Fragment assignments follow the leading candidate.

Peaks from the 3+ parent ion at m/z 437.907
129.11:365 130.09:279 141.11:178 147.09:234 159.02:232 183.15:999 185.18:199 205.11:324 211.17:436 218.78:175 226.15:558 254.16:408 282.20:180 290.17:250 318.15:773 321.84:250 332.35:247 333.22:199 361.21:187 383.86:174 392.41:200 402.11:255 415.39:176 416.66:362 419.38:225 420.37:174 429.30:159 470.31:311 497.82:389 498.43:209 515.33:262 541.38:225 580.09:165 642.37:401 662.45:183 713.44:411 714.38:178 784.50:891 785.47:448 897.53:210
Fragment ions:
y1 +K: 147.09
y3 +SV: 333.22
y4 +H: 470.31
y5 +A: 541.38
y6 +T: 642.37
y6^2: 321.84
y7 +A: 713.44
y8 +A: 784.50
y9 +I: 897.53
y10^2 +P: 497.82
y10^3: 332.35
b2 +M(+15.99)G: 205.11
b3 +I: 318.15
y1-H2O: 129.11
y8-H2O^2: 383.86
a3: 290.17
y7 13C: 714.38
y8 13C: 785.47
Potential peptides:
1) M(+15.99)GIPIAATAHSVK | 99%
Modifications: oxidation on M1
Calculated mass: 1310.7017 Da
Intensity explained: 50%
Cleavages seen: 10 of 12
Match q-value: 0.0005
From protein: Acetyl-CoA decarbonylase/synthase complex subunit epsilon (cdhB, F4C0K7)
Location: 71-83
Species: Methanothrix soehngenii
Precursor neutral mass: 1310.699 Da
Stretches of unproven order: M1-G2, S11-V12

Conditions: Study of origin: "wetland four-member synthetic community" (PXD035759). Digestion of the proteins employed trypsin. Measured on LTQ Orbitrap Elite (HCD). Fragment m/z values are accurate only to about 0.5.